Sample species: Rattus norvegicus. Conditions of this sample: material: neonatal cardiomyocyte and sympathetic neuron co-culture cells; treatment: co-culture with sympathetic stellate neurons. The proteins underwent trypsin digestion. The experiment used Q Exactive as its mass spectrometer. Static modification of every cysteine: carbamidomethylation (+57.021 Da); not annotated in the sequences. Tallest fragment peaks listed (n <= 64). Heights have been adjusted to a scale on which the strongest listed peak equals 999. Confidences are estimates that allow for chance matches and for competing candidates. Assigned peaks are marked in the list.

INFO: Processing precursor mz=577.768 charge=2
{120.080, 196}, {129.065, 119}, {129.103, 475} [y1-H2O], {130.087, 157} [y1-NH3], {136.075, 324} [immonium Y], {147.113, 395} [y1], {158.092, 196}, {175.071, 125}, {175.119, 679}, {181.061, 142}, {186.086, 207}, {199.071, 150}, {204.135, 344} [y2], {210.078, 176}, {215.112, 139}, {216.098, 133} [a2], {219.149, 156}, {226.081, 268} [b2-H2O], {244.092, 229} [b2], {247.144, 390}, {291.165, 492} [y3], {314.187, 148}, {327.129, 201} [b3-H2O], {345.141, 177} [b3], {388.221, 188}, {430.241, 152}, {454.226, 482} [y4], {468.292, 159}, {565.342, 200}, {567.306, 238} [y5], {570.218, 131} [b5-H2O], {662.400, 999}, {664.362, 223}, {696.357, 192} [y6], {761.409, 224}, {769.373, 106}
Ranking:
  ENTNEIYSGK	99%
Modified residues: none
Theoretical neutral mass: 1153.5251 Da
Share of listed intensity explained: 46%
Backbone bonds with an ion: 8 of 9
Taxon: Rattus norvegicus
Precursor neutral mass: 1153.521 Da